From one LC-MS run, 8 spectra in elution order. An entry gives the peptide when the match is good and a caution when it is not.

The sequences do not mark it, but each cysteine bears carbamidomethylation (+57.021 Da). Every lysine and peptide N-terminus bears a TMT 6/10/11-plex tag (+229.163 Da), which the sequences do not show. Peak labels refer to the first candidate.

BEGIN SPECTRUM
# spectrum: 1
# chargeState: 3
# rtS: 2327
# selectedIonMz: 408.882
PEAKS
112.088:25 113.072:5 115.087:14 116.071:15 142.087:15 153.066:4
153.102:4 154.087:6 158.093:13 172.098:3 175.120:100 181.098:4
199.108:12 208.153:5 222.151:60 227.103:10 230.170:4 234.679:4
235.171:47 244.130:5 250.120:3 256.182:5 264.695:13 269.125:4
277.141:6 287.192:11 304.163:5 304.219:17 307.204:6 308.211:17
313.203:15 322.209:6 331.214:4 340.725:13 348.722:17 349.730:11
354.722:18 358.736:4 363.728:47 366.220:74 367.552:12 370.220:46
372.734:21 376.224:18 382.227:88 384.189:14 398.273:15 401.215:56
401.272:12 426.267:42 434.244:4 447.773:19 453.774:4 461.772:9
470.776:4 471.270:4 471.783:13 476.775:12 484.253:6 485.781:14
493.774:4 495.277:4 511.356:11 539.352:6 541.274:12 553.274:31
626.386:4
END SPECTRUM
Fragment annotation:
175.120,y1
222.151,b2++
401.215,y3
363.728,b5-H3PO4++
426.267,b2-NH3
112.088,R-NH3 immonium
376.224,precursor-H3PO4+++
313.203,b4-H2O++
384.189,y3-NH3
158.093,y1-NH3
476.775,b7-H3PO4++
287.192,b1
539.352,b3-NH3
484.253,y4-H3PO4
322.209,b4++
304.163,y2
230.170,whole tag
626.386,b4-NH3
Possible sequences: {"GRIST[Phospho]PER": "very likely, 95%"}
Backbone bonds with an ion: 6 of 7

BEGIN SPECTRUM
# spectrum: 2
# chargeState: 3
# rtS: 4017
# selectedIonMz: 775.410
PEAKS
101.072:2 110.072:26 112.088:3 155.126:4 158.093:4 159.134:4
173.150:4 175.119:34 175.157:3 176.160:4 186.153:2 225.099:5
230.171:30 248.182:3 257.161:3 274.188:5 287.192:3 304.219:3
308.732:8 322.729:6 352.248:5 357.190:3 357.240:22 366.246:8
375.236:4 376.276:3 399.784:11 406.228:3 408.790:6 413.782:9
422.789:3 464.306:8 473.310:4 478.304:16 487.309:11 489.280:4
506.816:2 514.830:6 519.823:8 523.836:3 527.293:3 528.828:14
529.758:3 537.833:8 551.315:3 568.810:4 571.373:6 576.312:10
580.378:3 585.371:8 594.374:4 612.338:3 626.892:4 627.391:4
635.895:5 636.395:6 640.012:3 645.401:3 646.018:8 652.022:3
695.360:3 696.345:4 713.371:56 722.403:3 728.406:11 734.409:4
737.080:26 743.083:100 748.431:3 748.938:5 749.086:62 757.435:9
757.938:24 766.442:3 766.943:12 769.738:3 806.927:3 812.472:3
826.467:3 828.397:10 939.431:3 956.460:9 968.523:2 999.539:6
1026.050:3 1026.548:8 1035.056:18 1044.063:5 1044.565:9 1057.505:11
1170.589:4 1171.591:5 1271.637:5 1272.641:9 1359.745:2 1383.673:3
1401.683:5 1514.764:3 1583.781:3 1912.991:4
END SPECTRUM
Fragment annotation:
713.371,y6
175.119,y1
230.171,whole tag
110.072,H immonium
357.240,b3-H3PO4++
478.304,b5-H3PO4++
528.828,b6-H3PO4++
1057.505,y9
576.312,y5
828.397,y7
757.435,b10-H3PO4++
413.782,b4-H3PO4++
956.460,y8
585.371,b7-H3PO4++
322.729,b2++
636.395,b8-H3PO4++ isotope
635.895,b8-H3PO4++
1271.637,y11
274.188,y2
1171.591,y10 isotope
158.093,y1-NH3
568.810,b6-H2O++
1170.589,y10
489.280,y4
696.345,y6-NH3
375.236,y3
695.360,y6-H2O
406.228,b3++
287.192,b1
357.190,y6++
112.088,R-NH3 immonium
769.738,precursor-NH3+++
257.161,y2-NH3
527.293,b5++
939.431,y8-NH3
101.072,Q immonium
Possible sequences: {"GKS[Phospho]LETLTQDHSNTVR": "near certain, 99%"}
Backbone bonds with an ion: 14 of 15

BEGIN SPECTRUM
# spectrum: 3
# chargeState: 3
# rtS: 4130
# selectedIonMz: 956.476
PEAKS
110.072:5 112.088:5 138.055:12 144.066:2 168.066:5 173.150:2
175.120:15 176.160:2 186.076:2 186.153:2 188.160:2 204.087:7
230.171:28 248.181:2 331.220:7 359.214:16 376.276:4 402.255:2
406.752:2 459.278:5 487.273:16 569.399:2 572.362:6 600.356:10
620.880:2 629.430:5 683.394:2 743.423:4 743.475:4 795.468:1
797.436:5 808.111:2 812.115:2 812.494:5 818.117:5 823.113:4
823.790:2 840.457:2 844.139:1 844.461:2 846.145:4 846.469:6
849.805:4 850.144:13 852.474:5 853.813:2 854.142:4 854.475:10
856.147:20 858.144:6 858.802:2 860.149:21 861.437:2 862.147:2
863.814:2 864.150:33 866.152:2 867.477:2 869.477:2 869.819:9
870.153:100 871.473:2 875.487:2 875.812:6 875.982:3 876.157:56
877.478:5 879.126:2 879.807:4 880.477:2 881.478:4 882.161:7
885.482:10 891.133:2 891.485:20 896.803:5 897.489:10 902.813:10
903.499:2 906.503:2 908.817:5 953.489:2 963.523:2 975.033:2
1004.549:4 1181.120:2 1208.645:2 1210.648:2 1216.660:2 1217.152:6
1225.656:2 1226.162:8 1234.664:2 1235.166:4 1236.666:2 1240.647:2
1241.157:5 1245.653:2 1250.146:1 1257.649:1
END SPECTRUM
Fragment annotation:
230.171,whole tag
487.273,b2
359.214,b1
175.120,y1
600.356,b3
331.220,a1
572.362,a3
797.436,b5-CH4SO
629.430,y3
459.278,a2
812.494,y5-H3PO4
112.088,R-NH3 immonium
743.475,y4
683.394,b4-CH4SO
861.437,b5
406.752,y5-H3PO4++
Possible sequences: {"EQLM[Oxidation]NS[Phospho]SLGSGTASLRS[Phospho]NPKR": "long shot, 30%", "EQLM[Oxidation]NSS[Phospho]LGSGTASLRS[Phospho]NPKR": "long shot, 20%", "EQLM[Oxidation]NSSLGSGTAS[Phospho]LRS[Phospho]NPKR": "long shot, 15%", "EQLM[Oxidation]NSSLGS[Phospho]GTASLRS[Phospho]NPKR": "long shot, 10%", "something unlisted": "long shot, 25%"}
The peaks do not settle the modification site.

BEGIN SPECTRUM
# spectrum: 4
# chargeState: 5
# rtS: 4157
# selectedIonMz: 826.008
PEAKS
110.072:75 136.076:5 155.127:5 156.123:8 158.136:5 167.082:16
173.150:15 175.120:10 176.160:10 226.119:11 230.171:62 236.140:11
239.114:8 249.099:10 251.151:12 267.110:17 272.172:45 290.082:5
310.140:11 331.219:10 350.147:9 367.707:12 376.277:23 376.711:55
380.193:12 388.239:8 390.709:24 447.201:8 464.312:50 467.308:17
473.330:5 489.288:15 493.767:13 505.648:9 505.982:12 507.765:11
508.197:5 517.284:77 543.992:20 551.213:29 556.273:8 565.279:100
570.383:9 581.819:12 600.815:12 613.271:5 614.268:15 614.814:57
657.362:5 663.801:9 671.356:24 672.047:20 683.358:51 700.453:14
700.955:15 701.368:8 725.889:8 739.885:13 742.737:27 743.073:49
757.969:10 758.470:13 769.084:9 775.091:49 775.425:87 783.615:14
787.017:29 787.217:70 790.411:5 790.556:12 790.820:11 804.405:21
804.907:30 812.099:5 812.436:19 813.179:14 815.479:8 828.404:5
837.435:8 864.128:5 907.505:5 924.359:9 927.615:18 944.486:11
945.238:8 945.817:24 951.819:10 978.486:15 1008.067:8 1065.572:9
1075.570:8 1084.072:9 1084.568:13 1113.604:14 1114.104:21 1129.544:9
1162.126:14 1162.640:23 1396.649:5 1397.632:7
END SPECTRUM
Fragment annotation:
565.279,b9-H3PO4++
517.284,b3
110.072,H immonium
230.171,whole tag
614.814,b10-H3PO4++
683.358,b5-H3PO4
464.312,y4++
804.907,b13-H3PO4++ isotope
671.356,b11-H3PO4++
376.277,y1
1114.104,y14-H3PO4++ isotope
804.405,b13-H3PO4++
543.992,y8+++
927.615,y4
467.308,y6+++
614.268,b9++
489.288,a3
700.955,y6++ isotope
700.453,y6++
1113.604,y14-H3PO4++
1162.126,y15-H3PO4++
739.885,b12-H3PO4++
758.470,y7++ isotope
380.193,LHE internal
505.982,y7+++ isotope
790.556,y3
310.140,PPD internal
507.765,b8-H3PO4++
757.969,y7++
331.219,b1
505.648,y7+++
350.147,PHD internal
663.801,b10++
1129.544,b9-H3PO4
388.239,b2
447.201,PPHD internal
815.479,y8++
907.505,y10-H3PO4++
Possible sequences: {"TGEPS[Phospho]PPHDVLHEPPDTVS[Phospho]DDDKDHGKK": "likely, 80%", "TGEPS[Phospho]PPHDVLHEPPDT[Phospho]VSDDDKDHGKK": "long shot, 15%"}
The peaks do not settle the modification site.

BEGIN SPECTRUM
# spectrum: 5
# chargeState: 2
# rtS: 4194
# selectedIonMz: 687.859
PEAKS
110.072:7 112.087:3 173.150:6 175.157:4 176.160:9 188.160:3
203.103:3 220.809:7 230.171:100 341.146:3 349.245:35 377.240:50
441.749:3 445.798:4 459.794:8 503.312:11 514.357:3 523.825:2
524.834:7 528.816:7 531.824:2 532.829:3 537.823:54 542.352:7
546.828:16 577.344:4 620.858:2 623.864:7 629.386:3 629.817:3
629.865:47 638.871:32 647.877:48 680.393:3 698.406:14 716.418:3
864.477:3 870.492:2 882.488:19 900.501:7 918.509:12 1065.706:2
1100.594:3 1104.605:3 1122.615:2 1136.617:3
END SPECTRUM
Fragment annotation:
230.171,whole tag
537.823,b6-H3PO4++
377.240,b1
349.245,a1
638.871,precursor-H3PO4++
503.312,b5++
459.794,b4++
900.501,y7-H3PO4
542.352,PSK internal
629.386,PSKS internal
203.103,y2
716.418,y5-H3PO4
Possible sequences: {"FPSKSS[Phospho]PS": "very likely, 85%", "something unlisted": "long shot, 15%"}
Backbone bonds with an ion: 4 of 7

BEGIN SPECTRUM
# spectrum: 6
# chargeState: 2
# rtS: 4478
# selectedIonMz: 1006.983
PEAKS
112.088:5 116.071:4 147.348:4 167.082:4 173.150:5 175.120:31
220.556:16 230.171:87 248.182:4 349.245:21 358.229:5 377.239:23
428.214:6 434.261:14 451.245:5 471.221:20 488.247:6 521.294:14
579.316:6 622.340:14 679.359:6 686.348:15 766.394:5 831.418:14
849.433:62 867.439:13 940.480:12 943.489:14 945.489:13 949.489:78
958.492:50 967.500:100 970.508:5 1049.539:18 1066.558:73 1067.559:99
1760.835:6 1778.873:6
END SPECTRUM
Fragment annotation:
230.171,whole tag
1066.558,y10
849.433,b7-H3PO4
175.120,y1
377.239,b1
349.245,a1
471.221,y4-NH3
686.348,y6
521.294,b3
434.261,b2
622.340,b4
488.247,y4
679.359,b5
428.214,y8-NH3++
579.316,PPVSPT internal
112.088,R-NH3 immonium
766.394,b6
Possible sequences: {"FGSTGST[Phospho]PPVSPTPSER": "likely, 75%", "FGSTGSTPPVS[Phospho]PTPSER": "long shot, 20%"}
The peaks do not settle the modification site.

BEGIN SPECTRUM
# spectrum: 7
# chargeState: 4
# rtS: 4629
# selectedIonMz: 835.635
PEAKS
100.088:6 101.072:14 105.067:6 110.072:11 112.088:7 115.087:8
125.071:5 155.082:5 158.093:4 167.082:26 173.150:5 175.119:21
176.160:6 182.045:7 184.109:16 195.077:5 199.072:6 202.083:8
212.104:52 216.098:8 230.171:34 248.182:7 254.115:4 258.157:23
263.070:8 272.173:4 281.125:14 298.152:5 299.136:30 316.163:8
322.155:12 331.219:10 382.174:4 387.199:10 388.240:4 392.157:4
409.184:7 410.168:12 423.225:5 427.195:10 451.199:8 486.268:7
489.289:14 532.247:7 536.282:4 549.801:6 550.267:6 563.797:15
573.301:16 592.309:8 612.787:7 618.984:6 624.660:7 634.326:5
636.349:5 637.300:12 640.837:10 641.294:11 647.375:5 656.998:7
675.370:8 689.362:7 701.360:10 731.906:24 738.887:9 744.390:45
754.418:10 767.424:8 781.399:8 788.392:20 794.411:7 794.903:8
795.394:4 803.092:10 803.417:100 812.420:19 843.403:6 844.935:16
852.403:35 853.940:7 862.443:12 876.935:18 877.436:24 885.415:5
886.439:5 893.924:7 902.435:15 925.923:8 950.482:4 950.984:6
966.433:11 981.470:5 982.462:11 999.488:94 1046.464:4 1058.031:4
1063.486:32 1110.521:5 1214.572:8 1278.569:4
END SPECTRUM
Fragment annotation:
803.417,b13-H3PO4++
999.488,y9-CH4SO
744.390,b5-H3PO4
230.171,whole tag
1063.486,y9
299.136,PNS internal
877.436,b14-H3PO4++ isotope
258.157,y2-CH4SO
175.119,y1
788.392,y7-CH4SO
876.935,b14-H3PO4++
573.301,y5-CH4SO
902.435,y8-CH4SO
563.797,b8-H3PO4++
281.125,PNS-H2O internal
489.289,b3
101.072,Q immonium
637.300,y5
322.155,y2
641.294,b9++
966.433,y8
331.219,b1
387.199,y3-CH4SO
427.195,PNSQ internal
701.360,y6-CH4SO
640.837,b10-H3PO4++
925.923,b14++
592.309,b9-H3PO4++
1214.572,y11-CH4SO
451.199,y3
675.370,b4
112.088,R-NH3 immonium
532.247,y9++
689.362,b11-H3PO4++
612.787,b8++
486.268,y4-CH4SO
843.403,b13-H2O++
550.267,y4
647.375,a4
423.225,PPID internal
158.093,y1-NH3
388.240,b2
1278.569,y11
1046.464,y9-NH3
Possible sequences: {"TGTWS[Phospho]PERGPPIDM[Oxidation]PNSQPNSQSVEM[Oxidation]R": "near certain, 99%"}
Backbone bonds with an ion: 15 of 26

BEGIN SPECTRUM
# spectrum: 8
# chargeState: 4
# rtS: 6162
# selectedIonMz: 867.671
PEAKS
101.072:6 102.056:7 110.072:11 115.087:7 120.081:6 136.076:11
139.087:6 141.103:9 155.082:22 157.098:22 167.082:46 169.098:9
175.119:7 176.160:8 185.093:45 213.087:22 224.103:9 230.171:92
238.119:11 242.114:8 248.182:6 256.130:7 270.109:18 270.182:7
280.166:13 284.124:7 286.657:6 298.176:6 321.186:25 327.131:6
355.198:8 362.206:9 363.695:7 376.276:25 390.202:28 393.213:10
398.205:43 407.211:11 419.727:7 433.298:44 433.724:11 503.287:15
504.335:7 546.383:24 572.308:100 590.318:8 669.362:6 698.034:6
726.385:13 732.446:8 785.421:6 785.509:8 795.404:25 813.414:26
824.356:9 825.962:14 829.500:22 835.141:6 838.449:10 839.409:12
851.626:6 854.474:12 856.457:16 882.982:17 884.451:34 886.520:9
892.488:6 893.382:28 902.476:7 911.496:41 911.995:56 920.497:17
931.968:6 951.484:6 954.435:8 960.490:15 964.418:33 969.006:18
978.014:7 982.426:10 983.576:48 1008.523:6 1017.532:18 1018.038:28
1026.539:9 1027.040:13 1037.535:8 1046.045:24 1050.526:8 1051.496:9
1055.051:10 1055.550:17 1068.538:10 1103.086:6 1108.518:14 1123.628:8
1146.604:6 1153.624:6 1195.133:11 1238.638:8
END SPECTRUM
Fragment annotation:
572.308,b3-H3PO4
230.171,whole tag
911.995,y19-H3PO4++ isotope
983.576,y8
167.082,PS-H2O internal
185.093,PS internal
433.298,y2
911.496,y19-H3PO4++
884.451,b7-H3PO4
964.418,b7-H2O
390.202,b1
1018.038,y21-H3PO4++ isotope
893.382,b6-H2O
813.414,b6-H3PO4
376.276,y1
546.383,y3
1046.045,y22-H3PO4++
213.087,PD internal
829.500,y6
155.082,PG internal
157.098,PS-CO internal
969.006,y20-H3PO4++
1017.532,y21-H3PO4++
270.109,GPD internal
882.982,y18-H3PO4++
960.490,y19++
503.287,b2
825.962,y16-H3PO4++
726.385,b5-H3PO4
280.166,PSL-H2O internal
854.474,y17-H3PO4++
238.119,SAP-H2O internal
1068.538,b9-H3PO4
982.426,b7
169.098,AP internal
362.206,a1
824.356,b5
141.103,AP-CO internal
224.103,PGS-H2O internal
886.520,y7
355.198,PSLG internal
1238.638,b11-H3PO4
1123.628,y10-H3PO4
954.435,a7
732.446,y5
242.114,PGS internal
102.056,E immonium
256.130,SAP internal
284.124,PGE internal
931.968,y18++
951.484,y19-H2O++
327.131,GPDG internal
669.362,b4-H3PO4
298.176,PSL internal
Possible sequences: {"CLS[Phospho]PGSAPSLGPDGGGGGSGLRAS[Phospho]PGPGELGK": "very likely, 85%", "CLS[Phospho]PGSAPSLGPDGGGGGS[Phospho]GLRASPGPGELGK": "long shot, 15%"}
The peaks do not settle the modification site.
Backbone bonds with an ion: 13 of 31

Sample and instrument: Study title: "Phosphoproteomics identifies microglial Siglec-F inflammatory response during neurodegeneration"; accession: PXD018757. The biological source of the sample is Mus musculus. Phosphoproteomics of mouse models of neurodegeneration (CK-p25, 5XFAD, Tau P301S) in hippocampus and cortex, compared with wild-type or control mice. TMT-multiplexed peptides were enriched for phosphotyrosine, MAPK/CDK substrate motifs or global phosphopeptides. Sample details: method: TMT labelled, phosphopeptide enrichment, LC-MS/MS. Enzyme: trypsin. MS2 fragmentation method: HCD.